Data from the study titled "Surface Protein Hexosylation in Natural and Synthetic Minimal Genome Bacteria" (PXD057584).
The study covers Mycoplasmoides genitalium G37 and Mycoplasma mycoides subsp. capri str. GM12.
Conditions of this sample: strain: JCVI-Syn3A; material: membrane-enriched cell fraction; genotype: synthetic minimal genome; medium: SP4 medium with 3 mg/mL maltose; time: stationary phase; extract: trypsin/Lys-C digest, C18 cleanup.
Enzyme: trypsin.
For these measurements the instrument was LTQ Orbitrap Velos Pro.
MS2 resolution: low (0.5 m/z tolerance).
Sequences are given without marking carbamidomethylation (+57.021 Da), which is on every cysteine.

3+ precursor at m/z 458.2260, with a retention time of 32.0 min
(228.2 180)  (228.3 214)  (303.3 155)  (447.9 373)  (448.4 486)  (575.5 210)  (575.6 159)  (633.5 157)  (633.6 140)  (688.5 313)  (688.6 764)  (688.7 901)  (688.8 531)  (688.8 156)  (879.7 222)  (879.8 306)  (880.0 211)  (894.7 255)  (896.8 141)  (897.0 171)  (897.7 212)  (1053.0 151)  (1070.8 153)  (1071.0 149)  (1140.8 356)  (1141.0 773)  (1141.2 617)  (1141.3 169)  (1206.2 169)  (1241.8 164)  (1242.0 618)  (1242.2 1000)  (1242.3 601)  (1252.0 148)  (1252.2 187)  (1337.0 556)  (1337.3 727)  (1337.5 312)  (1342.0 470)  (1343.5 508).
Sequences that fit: none found